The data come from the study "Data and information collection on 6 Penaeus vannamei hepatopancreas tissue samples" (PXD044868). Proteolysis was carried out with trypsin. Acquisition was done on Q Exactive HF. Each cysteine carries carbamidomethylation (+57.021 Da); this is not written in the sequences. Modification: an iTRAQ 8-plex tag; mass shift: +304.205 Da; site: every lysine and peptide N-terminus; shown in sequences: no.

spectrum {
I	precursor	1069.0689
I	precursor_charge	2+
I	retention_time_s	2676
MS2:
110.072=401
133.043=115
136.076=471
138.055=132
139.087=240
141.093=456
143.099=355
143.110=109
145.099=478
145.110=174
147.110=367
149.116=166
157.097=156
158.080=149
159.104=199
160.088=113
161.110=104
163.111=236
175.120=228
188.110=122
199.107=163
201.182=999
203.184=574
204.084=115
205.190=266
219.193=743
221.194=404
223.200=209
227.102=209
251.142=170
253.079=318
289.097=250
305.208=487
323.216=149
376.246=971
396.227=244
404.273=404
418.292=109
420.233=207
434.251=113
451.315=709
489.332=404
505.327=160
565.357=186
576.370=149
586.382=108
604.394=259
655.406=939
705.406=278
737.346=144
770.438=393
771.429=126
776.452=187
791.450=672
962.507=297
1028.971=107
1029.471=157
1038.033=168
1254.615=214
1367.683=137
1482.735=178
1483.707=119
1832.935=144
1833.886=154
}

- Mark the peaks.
  - y1+, 451.315
- y3+, 655.406
- y4+, 770.438
- b1+, 376.246
- b2+, 489.332
- b3+, 576.370
- b4+, 705.406
- b5+, 776.452
- b7+, 962.507
- b9+, 1254.615
- b10+, 1367.683
- b11+, 1482.735
- immonium Y, 136.076

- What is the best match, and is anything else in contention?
  1. ALSEAGEYELN[+0.9840]GFK, 0.99